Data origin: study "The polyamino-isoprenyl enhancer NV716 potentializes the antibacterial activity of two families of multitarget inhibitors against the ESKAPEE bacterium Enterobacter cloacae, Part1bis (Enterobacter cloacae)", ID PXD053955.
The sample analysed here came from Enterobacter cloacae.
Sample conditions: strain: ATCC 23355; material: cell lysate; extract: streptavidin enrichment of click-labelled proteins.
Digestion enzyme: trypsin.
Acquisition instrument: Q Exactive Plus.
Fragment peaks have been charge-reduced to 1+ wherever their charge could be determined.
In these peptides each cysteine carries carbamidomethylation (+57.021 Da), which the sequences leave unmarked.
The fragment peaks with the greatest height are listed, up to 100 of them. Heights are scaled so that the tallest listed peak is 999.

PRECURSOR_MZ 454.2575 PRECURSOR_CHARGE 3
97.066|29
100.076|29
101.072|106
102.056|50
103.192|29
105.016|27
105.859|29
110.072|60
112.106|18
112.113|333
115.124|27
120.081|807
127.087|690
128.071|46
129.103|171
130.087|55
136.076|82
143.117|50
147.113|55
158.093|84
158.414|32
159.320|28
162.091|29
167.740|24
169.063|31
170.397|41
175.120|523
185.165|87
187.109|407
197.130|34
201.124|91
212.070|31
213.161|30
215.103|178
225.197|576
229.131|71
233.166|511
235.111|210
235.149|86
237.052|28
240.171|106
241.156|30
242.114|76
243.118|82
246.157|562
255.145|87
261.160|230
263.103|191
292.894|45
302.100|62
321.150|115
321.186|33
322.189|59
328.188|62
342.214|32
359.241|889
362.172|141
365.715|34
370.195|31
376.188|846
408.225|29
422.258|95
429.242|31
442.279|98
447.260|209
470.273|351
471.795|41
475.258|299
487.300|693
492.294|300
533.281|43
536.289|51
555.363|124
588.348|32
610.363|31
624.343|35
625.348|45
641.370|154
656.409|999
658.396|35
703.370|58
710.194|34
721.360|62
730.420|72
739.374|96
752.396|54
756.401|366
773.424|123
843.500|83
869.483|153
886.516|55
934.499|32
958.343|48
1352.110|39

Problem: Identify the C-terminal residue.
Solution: Arginine, symbol R.

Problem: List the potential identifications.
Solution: LFDVLDK[Carbamyl]QLAR, good, 90%

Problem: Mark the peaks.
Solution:
175.120	y1 +R
246.157	y2 +A
359.241	y3 +L
487.300	y4 +Q
658.396	y5 +K[Carbamyl]
773.424	y6 +D
886.516	y7 +L
624.343	y10++ +FDV
261.160	b2 +LF
376.188	b3 +D
475.258	b4 +V
588.348	b5 +L
703.370	b6 +D
158.093	y1-NH3
229.131	y2-NH3
342.214	y3-NH3
470.273	y4-NH3
641.370	y5-NH3
321.186	y5-NH3++
756.401	y6-NH3
869.483	y7-NH3
233.166	a2
447.260	a4
185.165	VL-CO internal
187.109	DV-CO internal
213.161	VL internal
215.103	DV internal
263.103	FD internal
328.188	DVL internal
362.172	FDV internal
101.072	Q immonium
120.081	F immonium

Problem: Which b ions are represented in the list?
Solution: b2, b3, b4, b5 and b6.

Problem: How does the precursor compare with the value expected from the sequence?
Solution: The m/z calculates to 454.2576, so the error is -0.3 ppm.

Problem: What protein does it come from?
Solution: Glutathione-dependent disulfide-bond oxidoreductase (EGK68_03665, A0A427KRF5), residues 187 to 197 (not unique: other genes encoding it, 8).

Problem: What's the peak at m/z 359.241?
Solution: m/z 359.241 is y3: the last 3 residues (LAR), charge 1+.